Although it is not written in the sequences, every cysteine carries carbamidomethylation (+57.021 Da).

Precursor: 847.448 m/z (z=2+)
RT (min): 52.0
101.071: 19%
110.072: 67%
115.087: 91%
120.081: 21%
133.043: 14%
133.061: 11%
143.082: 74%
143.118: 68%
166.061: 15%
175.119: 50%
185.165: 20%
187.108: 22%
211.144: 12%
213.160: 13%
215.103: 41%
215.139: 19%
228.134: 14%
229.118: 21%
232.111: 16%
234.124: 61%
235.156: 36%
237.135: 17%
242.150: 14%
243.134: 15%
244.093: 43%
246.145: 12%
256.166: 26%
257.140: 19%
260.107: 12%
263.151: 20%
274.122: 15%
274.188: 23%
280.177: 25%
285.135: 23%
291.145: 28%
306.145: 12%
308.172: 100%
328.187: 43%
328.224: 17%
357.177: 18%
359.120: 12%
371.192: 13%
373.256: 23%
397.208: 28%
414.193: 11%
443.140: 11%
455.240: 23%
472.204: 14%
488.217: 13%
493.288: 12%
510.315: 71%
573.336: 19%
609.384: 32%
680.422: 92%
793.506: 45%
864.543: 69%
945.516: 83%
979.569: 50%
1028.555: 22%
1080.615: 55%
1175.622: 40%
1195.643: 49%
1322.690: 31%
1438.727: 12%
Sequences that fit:
- (carb)-VLDQDTDAIAVHVVR - 0.99
PTMs: carbamylation on the N-terminus
Formula: C72H120N22O25
Theoretical neutral mass: 1692.8795 Da
Explained intensity: 54%
Protein's organism: Homo sapiens
Fragment ions: 101.071 -> imm(Q); 110.072 -> imm(H); 115.087 -> a1; 143.082 -> b1; 175.119 -> y1; 229.118 -> int. LD; 237.135 -> int. VH; 244.093 -> int. DQ; 256.166 -> b2; 274.188 -> y2; 308.172 -> int. AVH; 357.177 -> int. LDQ; 359.120 -> int. DQD; 371.192 -> b3; 373.256 -> y3; 472.204 -> int. LDQD; 493.288 -> y4-NH3; 510.315 -> y4; 609.384 -> y5; 680.422 -> y6; 793.506 -> y7; 864.543 -> y8; 979.569 -> y9; 1080.615 -> y10; 1195.643 -> y11; 1438.727 -> y13

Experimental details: Sample organism: Homo sapiens. Experimental condition: clinical group: histologically normal; time: adult; material: monocytes; extract: basic reversed-phase peptide fractionation; method: basic reversed-phase fractionation, LTQ Orbitrap Velos; fraction: 04. The peptides come from proteins digested with trypsin. Dissociation method: HCD.